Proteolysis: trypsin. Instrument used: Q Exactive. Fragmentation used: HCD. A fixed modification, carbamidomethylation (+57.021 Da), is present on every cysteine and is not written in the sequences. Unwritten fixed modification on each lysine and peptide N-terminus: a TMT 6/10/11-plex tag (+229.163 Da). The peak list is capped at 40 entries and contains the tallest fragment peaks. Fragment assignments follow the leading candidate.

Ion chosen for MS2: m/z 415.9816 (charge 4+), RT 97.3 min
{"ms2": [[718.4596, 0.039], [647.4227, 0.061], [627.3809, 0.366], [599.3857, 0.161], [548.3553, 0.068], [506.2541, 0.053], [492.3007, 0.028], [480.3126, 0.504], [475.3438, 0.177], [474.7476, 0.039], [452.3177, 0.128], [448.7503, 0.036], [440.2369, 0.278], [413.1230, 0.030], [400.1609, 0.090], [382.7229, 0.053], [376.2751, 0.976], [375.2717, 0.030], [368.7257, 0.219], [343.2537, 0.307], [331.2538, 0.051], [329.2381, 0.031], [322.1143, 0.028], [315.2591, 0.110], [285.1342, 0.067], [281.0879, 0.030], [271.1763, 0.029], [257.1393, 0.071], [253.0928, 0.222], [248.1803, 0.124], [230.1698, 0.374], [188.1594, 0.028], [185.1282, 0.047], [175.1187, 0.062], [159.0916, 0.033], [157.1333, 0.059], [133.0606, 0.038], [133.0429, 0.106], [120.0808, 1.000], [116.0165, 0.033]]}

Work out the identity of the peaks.
120.0808 (imm(F)); 133.0429 (imm(C(cam))); 230.1698 (whole tag); 253.0928 (internal-HD); 257.1393 (internal-HF-CO); 285.1342 (internal-HF); 315.2591 (a1); 343.2537 (b1); 376.2751 (y1); 382.7229 (b4^2); 400.1609 (internal-FHD); 413.1230 (internal-HDC); 440.2369 (b5^2); 452.3177 (a2); 475.3438 (y2); 480.3126 (b2); 599.3857 (a3); 627.3809 (b3)

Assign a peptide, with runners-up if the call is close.
LHFHDCFVK (very strong)

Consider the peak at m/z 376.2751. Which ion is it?
What appears at m/z 376.2751 is y1, namely the last residue (K), charge 1+.

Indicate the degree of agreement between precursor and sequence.
Calculation gives m/z 415.9813, hence an error of +0.7 ppm.

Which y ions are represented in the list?
y1 and y2.